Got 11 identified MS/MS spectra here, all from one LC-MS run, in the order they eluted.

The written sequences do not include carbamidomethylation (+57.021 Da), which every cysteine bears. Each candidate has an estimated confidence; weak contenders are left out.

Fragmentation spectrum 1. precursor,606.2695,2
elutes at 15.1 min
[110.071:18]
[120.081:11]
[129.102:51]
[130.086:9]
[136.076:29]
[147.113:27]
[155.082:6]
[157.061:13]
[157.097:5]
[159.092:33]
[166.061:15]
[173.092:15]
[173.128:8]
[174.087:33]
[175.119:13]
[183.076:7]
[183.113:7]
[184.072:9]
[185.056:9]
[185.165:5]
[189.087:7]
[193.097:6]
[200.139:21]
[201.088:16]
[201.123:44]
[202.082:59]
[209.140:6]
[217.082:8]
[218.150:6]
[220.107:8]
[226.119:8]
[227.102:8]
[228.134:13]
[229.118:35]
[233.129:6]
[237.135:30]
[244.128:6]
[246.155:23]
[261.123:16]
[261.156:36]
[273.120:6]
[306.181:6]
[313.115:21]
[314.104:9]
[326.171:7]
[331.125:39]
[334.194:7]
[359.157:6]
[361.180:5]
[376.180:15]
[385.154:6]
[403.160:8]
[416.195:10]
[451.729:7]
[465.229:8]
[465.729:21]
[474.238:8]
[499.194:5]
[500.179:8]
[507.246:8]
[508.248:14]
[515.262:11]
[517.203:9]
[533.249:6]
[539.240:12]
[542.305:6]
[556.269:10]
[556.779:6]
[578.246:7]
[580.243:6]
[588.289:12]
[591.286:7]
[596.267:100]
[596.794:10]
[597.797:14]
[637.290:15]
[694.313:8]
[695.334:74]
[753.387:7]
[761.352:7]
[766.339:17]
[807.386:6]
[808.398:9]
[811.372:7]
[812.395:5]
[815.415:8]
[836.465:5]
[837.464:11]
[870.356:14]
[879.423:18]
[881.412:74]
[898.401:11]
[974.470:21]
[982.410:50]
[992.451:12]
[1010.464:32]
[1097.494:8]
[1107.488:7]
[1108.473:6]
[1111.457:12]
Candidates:
  NSEWVGYDNK: very strong
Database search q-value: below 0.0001 | Order taken from the database: none
Peak labels: {"y1-H2O": 129.10, "y1-NH3": 130.09, "immonium Y": 136.08, "y1": 147.11, "internal VG": 157.10, "immonium W": 159.09, "a2": 174.09, "b2-H2O": 184.07, "b2-NH3": 185.06, "internal SE-CO": 189.09, "b2": 202.08, "internal SE": 217.08, "y2-NH3": 244.13, "y2": 261.16, "b3-H2O": 313.12, "b3": 331.13, "y3-NH3": 359.16, "y3": 376.18, "internal SEW-H2O": 385.15, "internal SEW": 403.16, "b4-H2O": 499.19, "b4-NH3": 500.18, "b4": 517.20, "y4": 539.24, "y5": 596.27, "y6": 695.33, "y7": 881.41, "y8-H2O": 992.45, "y8": 1010.46, "y9": 1097.49}

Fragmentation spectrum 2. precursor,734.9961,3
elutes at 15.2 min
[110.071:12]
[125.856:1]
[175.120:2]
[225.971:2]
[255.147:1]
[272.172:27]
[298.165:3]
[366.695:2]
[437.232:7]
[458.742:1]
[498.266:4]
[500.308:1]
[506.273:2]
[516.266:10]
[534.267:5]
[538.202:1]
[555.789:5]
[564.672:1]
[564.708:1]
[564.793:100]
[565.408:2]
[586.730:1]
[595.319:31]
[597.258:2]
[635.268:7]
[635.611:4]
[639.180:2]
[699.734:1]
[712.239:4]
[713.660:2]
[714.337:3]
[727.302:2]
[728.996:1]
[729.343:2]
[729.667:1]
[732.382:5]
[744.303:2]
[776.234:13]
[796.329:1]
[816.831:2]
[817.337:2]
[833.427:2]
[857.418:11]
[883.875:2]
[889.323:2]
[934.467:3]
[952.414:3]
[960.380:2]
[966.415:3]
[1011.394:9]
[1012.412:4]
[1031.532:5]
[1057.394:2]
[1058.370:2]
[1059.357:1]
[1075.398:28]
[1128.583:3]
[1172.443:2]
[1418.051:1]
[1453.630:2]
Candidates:
  WLHCM[Oxidation]TDDPPTTHPPEPR: very strong
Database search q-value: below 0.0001 | Source protein: NADH dehydrogenase [ubiquinone] 1 alpha subcomplex subunit 12 (NDUFA12, A0A2U9B395) | Location: 91-108 | Order taken from the database: W1-L2, T6-D7, P15-E16
Peak labels: {"immonium H": 110.07, "y1": 175.12, "y2-NH3": 255.15, "y2": 272.17, "y5++": 298.17, "y6++": 366.70, "b3": 437.23, "y8-H2O++": 458.74, "y4": 498.27, "y9++": 516.27, "internal PPTTH": 534.27, "b8++": 538.20, "y10-H2O++": 555.79, "y10++": 564.79, "b9++": 586.73, "y5": 595.32, "b4": 597.26, "precursor-CH4SO+++": 713.66, "b12-H2O++": 727.30, "precursor-H2O+++": 729.00, "y6": 732.38, "b5": 744.30, "y7": 833.43, "y15++": 883.88, "y8": 934.47, "y16++": 952.41, "b7": 960.38, "b16++": 966.42, "b8-CH4SO": 1011.39, "y9": 1031.53, "b8-H2O": 1057.39, "b8": 1075.40, "y10": 1128.58, "b9": 1172.44}

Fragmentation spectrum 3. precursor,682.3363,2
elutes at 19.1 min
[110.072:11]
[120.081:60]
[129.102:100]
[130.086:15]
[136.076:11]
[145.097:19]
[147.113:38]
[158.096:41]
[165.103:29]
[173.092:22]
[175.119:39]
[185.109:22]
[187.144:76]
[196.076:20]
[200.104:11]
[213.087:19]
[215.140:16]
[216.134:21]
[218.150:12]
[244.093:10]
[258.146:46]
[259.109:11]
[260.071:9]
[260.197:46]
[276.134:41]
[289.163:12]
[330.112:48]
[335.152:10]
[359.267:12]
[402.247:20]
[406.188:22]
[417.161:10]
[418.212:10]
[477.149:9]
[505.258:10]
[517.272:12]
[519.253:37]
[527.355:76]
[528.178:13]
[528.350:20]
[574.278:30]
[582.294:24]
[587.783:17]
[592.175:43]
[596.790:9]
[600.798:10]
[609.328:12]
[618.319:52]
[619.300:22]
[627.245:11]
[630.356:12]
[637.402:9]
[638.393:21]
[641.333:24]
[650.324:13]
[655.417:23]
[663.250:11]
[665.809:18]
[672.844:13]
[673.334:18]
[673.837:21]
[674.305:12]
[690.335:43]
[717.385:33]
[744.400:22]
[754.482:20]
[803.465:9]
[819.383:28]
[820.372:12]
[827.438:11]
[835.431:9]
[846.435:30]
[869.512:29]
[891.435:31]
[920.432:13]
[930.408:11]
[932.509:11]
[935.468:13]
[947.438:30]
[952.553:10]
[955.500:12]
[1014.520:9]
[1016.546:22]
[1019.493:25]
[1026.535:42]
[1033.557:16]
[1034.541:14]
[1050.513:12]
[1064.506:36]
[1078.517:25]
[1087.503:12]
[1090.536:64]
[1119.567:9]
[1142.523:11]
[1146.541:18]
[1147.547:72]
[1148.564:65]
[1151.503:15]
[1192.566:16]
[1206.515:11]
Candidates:
  EAM[Oxidation]M[Oxidation]DVQPAVLK: very strong
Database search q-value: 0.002 | Order taken from the database: E1-A2, P8-A9
Peak labels: {"y1-H2O": 129.10, "y1-NH3": 130.09, "y1": 147.11, "a2": 173.09, "y2": 260.20, "b3-H2O": 330.11, "y3": 359.27, "b4-H2O": 477.15, "y5": 527.36, "y10++": 582.29, "b5-H2O": 592.18, "y6-NH3": 638.39, "y6": 655.42, "precursor-H2O++": 673.33, "precursor-H2O++ isotope": 673.84, "y7": 754.48, "y8": 869.51, "y9-CH4SO": 952.55, "y9": 1016.55}

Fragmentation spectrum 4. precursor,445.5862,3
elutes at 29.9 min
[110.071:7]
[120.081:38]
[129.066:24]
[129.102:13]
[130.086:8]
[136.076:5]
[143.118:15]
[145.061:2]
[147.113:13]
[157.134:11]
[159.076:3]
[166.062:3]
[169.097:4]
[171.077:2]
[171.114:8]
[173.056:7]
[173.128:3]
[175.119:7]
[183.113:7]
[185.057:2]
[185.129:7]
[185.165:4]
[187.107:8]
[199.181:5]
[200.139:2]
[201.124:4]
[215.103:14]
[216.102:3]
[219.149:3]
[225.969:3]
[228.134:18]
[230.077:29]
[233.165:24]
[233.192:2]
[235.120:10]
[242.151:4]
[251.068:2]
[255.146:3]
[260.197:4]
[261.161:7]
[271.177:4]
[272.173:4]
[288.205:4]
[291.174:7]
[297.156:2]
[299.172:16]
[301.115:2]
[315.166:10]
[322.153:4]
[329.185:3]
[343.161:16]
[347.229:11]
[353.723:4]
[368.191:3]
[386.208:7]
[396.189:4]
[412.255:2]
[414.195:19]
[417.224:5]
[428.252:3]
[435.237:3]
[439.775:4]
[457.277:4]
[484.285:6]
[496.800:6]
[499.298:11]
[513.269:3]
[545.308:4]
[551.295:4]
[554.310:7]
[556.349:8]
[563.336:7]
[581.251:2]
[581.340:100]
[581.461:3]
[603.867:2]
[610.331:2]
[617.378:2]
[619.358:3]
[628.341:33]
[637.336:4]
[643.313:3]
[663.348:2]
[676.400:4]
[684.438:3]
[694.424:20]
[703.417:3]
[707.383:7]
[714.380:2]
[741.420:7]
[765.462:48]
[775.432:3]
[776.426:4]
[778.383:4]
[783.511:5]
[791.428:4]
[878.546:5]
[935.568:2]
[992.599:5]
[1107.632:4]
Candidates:
  GAVDGGLAIPHSIK: very strong
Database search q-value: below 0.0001 | Order taken from the database: G1-A2
Peak labels: {"immonium H": 110.07, "b2": 129.07, "y1-H2O": 129.10, "y1-NH3": 130.09, "y1": 147.11, "a3": 200.14, "b3": 228.13, "internal DGG": 230.08, "internal GLA": 242.15, "y2": 260.20, "y5++": 291.17, "internal GGLA": 299.17, "a4": 315.17, "internal PHS": 322.15, "b4": 343.16, "y3": 347.23, "internal IPHS": 435.24, "y8++": 439.78, "y4": 484.29, "y10++": 496.80, "y11-H2O++": 545.31, "y11++": 554.31, "y5-H2O": 563.34, "y5": 581.34, "y6": 694.42, "y7": 765.46, "y8": 878.55, "y9": 935.57}

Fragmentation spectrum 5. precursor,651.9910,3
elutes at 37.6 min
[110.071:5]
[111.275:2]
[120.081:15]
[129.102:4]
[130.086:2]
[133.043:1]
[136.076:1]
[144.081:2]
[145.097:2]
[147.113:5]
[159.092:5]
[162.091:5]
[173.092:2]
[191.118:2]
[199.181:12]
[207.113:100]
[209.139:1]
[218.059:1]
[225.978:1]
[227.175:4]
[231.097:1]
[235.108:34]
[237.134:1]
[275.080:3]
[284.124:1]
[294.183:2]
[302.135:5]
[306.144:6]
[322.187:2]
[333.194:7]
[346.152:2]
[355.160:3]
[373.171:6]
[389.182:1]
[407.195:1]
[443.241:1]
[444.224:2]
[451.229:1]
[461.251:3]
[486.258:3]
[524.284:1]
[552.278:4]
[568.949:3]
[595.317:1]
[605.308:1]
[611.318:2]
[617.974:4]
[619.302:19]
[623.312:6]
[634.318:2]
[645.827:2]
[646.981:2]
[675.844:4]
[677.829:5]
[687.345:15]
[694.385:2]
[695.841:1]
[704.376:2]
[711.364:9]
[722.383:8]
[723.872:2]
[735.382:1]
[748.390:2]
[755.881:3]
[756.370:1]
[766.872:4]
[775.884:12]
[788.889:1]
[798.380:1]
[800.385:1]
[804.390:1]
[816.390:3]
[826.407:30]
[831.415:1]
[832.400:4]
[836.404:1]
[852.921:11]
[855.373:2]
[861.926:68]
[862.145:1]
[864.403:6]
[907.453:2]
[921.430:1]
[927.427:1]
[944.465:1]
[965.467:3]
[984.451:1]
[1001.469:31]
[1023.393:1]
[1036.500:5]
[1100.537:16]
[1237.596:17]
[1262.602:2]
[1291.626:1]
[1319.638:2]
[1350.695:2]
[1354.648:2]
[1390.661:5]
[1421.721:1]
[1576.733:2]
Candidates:
  ILGCGVSASTM[Oxidation]LHGM[Oxidation]IFK: strong
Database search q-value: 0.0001 | Source protein: T-complex protein 1 subunit theta (LOC118301188, A0A8D3C826) | Location: 207-224 | Order taken from the database: G3-C4, G5-V6, A8-L12, G14-I16
Peak labels: {"immonium H": 110.07, "immonium F": 120.08, "y1-H2O": 129.10, "y1-NH3": 130.09, "immonium C(cam)": 133.04, "y1": 147.11, "a2": 199.18, "b2": 227.18, "y2": 294.18, "b4": 444.22, "y5": 611.32, "y11++": 634.32, "y12-CH4SO++": 645.83, "y12++": 677.83, "b7": 687.35, "y14-CH4SO++": 723.87, "y6": 748.39, "y14++": 755.88, "y16-CH4SO++": 832.40, "y16++": 864.40, "y12": 1354.65}
Further peaks fit a co-eluting peptide: SFATEAIHVGQEPEQWK (3+), giving b2 235.11, b3 306.14, y2 333.19, b4 407.20, y3 461.25, y6 816.39, y8 1001.47, y9 1100.54, y10 1237.60, y12 1421.72

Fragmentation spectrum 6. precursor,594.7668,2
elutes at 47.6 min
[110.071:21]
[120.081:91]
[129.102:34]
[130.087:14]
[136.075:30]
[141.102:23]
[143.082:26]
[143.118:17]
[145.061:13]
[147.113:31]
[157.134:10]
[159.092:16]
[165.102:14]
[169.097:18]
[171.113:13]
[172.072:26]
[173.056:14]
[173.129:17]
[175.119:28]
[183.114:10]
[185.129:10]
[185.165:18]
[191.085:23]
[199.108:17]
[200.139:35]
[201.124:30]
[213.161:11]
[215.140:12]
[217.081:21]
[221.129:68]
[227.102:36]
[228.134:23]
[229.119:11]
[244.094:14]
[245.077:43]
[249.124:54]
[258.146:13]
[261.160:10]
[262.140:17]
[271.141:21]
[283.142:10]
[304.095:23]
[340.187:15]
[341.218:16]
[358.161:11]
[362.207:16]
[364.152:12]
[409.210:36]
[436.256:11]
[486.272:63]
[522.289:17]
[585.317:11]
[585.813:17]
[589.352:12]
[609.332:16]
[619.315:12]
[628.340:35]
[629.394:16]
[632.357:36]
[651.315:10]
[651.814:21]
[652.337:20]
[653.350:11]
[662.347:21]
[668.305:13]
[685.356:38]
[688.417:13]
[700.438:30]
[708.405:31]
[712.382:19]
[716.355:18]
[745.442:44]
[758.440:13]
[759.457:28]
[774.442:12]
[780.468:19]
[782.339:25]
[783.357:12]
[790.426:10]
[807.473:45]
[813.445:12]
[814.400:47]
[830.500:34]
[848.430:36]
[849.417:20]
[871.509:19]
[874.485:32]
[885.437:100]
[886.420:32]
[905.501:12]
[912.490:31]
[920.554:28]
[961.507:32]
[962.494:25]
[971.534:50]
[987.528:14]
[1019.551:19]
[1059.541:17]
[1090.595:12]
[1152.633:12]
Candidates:
  DGMAEYLFDK: very strong
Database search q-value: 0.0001 | Order taken from the database: D1-G2
Peak labels: {"immonium F": 120.08, "y1-H2O": 129.10, "y1-NH3": 130.09, "immonium Y": 136.08, "a2": 145.06, "y1": 147.11, "b2": 173.06, "y2": 262.14, "b3": 304.10, "y3": 409.21, "y4": 522.29, "y5": 685.36, "y6": 814.40, "y7": 885.44}

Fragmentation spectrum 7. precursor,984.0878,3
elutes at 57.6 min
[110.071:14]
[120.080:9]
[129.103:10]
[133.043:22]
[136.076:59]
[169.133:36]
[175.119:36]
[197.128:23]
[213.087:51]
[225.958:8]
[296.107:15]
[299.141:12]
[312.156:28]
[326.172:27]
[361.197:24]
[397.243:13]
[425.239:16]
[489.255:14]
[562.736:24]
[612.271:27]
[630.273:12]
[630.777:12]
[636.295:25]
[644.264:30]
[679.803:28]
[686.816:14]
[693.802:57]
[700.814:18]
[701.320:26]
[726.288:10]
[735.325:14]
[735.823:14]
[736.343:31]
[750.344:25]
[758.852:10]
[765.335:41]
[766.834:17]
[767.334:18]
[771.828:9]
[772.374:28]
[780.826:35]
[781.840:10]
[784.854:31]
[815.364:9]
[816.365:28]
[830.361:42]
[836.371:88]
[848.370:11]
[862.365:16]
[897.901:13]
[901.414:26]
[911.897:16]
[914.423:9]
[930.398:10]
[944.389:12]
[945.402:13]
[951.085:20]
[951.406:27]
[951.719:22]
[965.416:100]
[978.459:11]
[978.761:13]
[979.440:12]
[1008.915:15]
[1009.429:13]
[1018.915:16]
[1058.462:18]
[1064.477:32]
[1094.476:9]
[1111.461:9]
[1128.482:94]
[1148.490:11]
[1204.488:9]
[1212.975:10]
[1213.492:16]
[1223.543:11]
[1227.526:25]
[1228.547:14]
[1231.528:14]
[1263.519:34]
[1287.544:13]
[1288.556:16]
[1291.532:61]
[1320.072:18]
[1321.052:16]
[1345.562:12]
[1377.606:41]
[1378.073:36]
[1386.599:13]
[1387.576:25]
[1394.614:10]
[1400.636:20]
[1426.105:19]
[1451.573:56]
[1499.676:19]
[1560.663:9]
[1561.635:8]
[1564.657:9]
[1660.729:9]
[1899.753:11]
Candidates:
  VPDLTECVHGDYLCYYEAEM[Oxidation]QWR: very strong
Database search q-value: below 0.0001 | Source protein: NADH dehydrogenase [ubiquinone] 1 beta subcomplex subunit 10 (NDUFB10, A0A2U9CSA9) | Location: 71-93 | Order taken from the database: E6-C7, G10-D11
Peak labels: {"immonium H": 110.07, "immonium C(cam)": 133.04, "immonium Y": 136.08, "a2": 169.13, "y1": 175.12, "b2": 197.13, "internal PD": 213.09, "b3": 312.16, "internal PDL": 326.17, "y2": 361.20, "a4": 397.24, "b4": 425.24, "y3": 489.26, "b11++": 612.27, "y4": 636.30, "b12++": 693.80, "y10++": 726.29, "b13++": 750.34, "y5": 765.34, "y6-CH4SO": 772.37, "b7": 815.36, "b14++": 830.36, "y6": 836.37, "y7-CH4SO": 901.41, "b15++": 911.90, "b8": 914.42, "y7": 965.42, "y15++": 1018.92, "y8-CH4SO": 1064.48, "y8-NH3": 1111.46, "y8": 1128.48, "y18-NH3++": 1204.49, "y18++": 1212.98, "b11": 1223.54, "y19++": 1263.52, "y9": 1291.53, "y20++": 1320.07, "b12": 1386.60, "y10-CH4SO": 1387.58, "y22++": 1426.11, "y10": 1451.57, "b13": 1499.68, "y11": 1564.66, "y14": 1899.75}

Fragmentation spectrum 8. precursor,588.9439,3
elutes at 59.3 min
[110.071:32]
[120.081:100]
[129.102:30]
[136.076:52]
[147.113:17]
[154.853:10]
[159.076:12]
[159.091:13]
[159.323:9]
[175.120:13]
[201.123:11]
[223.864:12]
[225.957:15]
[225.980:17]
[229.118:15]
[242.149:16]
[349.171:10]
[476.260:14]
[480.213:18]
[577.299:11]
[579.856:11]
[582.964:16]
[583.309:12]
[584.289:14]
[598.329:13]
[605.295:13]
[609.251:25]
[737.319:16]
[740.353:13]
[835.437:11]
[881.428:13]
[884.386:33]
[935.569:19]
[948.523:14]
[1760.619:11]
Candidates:
  LQEAYYIFQEMSDK: very strong
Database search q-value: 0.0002 | Order taken from the database: L1-Q2, E3-Y5, Y6-I7, S12-D13
Peak labels: {"immonium F": 120.08, "y1-H2O": 129.10, "immonium Y": 136.08, "y1": 147.11, "b2": 242.15, "y3": 349.17, "y4": 480.21, "a5": 577.30, "b5": 605.30, "y5": 609.25, "y6": 737.32, "b7": 881.43, "y7": 884.39}

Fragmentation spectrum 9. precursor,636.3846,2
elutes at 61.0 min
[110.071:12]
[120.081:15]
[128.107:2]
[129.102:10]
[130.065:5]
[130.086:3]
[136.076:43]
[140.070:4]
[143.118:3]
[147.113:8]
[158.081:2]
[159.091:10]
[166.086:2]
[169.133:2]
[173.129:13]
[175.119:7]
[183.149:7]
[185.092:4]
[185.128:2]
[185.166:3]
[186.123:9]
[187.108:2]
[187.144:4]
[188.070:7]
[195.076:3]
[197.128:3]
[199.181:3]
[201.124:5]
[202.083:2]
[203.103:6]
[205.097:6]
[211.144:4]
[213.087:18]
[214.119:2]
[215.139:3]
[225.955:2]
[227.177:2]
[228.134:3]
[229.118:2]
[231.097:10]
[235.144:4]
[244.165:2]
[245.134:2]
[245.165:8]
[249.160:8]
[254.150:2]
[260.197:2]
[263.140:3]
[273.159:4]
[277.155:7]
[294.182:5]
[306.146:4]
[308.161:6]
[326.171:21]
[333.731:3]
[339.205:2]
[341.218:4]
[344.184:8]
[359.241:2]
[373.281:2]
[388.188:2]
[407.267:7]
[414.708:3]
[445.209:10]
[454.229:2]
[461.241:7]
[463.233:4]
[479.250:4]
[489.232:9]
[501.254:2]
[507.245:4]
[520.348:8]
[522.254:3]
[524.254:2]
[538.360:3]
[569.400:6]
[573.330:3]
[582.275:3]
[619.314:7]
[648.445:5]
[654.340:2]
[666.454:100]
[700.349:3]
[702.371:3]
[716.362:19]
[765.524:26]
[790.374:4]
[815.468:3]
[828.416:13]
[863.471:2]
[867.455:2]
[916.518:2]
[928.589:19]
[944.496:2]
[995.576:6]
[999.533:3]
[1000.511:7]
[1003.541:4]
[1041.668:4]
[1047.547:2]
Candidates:
  ETLYVPPVILK: very strong
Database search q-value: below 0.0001 | Source protein: Protein 4.1 (LOC118302716, A0A8D2ZDX0) | Location: 1356-1366 | Order taken from the database: E1-T2, P7-V8
Peak labels: {"y1-H2O": 129.10, "y1-NH3": 130.09, "immonium Y": 136.08, "y1": 147.11, "internal VP-CO": 169.13, "internal TL-CO": 187.14, "internal VP": 197.13, "internal IL-CO": 199.18, "a2": 203.10, "b2-H2O": 213.09, "internal TL": 215.14, "internal IL": 227.18, "b2": 231.10, "internal YV-CO": 235.14, "internal LY-CO": 249.16, "y2": 260.20, "internal YV": 263.14, "internal LY": 277.16, "internal VPP": 294.18, "b3-H2O": 326.17, "y6++": 333.73, "b3": 344.18, "y3": 373.28, "internal PPVI": 407.27, "a4": 479.25, "b4-H2O": 489.23, "b4": 507.25, "internal PPVIL": 520.35, "y5": 569.40, "y6": 666.45, "y7": 765.52, "y8": 928.59, "y9": 1041.67}

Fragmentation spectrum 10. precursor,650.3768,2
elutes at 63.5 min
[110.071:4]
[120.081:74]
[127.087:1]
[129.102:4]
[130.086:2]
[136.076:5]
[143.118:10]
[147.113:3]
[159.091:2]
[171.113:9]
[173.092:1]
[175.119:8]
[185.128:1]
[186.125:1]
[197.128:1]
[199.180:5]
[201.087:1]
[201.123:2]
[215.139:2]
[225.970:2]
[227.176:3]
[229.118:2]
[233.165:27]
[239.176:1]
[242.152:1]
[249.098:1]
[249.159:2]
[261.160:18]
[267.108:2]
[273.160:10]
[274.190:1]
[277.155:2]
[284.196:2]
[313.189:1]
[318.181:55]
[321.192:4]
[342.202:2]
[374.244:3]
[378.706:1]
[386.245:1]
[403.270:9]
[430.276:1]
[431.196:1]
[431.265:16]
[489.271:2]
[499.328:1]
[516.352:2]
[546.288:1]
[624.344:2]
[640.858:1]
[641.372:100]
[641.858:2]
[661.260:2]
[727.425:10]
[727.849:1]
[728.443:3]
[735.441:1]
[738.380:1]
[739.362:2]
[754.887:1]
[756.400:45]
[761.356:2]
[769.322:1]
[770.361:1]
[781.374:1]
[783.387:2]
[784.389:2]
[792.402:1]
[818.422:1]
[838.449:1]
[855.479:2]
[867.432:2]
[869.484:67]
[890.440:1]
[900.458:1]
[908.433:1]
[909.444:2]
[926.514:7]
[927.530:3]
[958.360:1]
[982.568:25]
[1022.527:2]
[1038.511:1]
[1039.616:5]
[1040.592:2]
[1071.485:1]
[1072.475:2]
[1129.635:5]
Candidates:
  GLFIIDPNGVVR: very strong
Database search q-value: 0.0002 | Order taken from the database: G1-L2, P7-N8, G9-V10
Peak labels: {"immonium F": 120.08, "a2": 143.12, "b2": 171.11, "y1": 175.12, "internal II-CO": 199.18, "internal ID-CO": 201.12, "internal II": 227.18, "internal ID": 229.12, "internal LF-CO": 233.17, "internal LF": 261.16, "y2": 274.19, "b3": 318.18, "y6++": 321.19, "internal IID": 342.20, "internal LFI": 374.24, "y7++": 378.71, "a4": 403.27, "y4": 430.28, "b4": 431.27, "internal FIID": 489.27, "y6-NH3": 624.34, "y6": 641.37, "precursor-NH3++": 641.86, "y7": 756.40, "y8": 869.48, "y9": 982.57, "y10": 1129.64}

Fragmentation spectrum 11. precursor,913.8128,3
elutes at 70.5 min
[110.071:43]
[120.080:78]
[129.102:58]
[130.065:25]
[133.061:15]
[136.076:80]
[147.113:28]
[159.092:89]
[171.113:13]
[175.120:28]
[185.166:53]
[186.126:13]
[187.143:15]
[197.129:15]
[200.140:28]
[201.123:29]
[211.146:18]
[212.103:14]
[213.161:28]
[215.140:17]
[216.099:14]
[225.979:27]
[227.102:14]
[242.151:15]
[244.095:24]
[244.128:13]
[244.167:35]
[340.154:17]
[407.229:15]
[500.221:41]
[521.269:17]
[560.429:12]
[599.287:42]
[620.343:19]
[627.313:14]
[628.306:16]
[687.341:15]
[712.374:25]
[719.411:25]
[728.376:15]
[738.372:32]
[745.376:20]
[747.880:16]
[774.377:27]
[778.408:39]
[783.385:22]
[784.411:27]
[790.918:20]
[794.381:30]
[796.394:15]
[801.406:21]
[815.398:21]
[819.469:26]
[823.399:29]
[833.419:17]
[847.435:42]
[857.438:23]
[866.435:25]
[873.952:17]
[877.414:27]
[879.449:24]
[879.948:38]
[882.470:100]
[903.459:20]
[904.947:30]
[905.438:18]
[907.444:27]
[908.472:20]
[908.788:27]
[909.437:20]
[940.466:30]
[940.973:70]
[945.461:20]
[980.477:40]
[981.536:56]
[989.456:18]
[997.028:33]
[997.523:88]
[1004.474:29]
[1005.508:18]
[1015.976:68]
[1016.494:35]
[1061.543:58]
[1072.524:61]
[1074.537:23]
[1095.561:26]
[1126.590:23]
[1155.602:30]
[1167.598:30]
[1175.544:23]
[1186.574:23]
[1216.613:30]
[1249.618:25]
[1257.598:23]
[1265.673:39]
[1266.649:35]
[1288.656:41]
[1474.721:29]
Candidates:
  LVEGVLHAPENEWGNLVYVVNYPK: very strong
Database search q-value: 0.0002 | Order taken from the database: L1-V2, E3-A8, P9-N11, G14-N15
Peak labels: {"immonium H": 110.07, "y1-H2O": 129.10, "immonium Y": 136.08, "y1": 147.11, "immonium W": 159.09, "a2": 185.17, "b2": 213.16, "y2": 244.17, "y3": 407.23, "y4": 521.27, "y5": 620.34, "y6": 719.41, "y13++": 790.92, "b8": 819.47, "b15++": 823.40, "b16++": 879.95, "y7": 882.47, "y15-H2O++": 903.46, "y8": 981.54, "y11": 1265.67, "b12": 1288.66, "b13": 1474.72}

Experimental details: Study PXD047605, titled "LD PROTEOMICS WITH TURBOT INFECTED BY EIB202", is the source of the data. Species of origin: Scophthalmus maximus. The sample: material: liver lipid droplets; time: 48 hours post-injection; treatment: PBS injection (control). Proteins were proteolysed with trypsin. Instrument used: Q Exactive HF. Fragmentation used: HCD.